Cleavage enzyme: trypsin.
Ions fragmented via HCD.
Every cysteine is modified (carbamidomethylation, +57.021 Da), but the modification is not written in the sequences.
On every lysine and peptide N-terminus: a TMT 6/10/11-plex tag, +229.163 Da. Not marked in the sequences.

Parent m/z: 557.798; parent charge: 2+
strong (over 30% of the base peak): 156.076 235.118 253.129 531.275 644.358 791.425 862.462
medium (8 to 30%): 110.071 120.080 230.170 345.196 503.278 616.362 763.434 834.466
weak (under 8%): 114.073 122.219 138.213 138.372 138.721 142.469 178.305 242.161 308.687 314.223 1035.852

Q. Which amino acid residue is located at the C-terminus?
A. Histidine, i.e. H.

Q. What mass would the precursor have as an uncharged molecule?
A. With 1.00728 as the proton mass, (m/z − 1.00728) × 2 = 1113.581 Da.

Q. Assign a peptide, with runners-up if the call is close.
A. {"DWLFAPH": 0.99}

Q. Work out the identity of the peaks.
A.
immonium H 110.071
immonium F 120.080
y1 156.076
tag ion 230.170
y2-H2O 235.118
y2 253.129
b1 345.196
a2 503.278
b2 531.275
a3 616.362
b3 644.358
a4 763.434
b4 791.425
a5 834.466
b5 862.462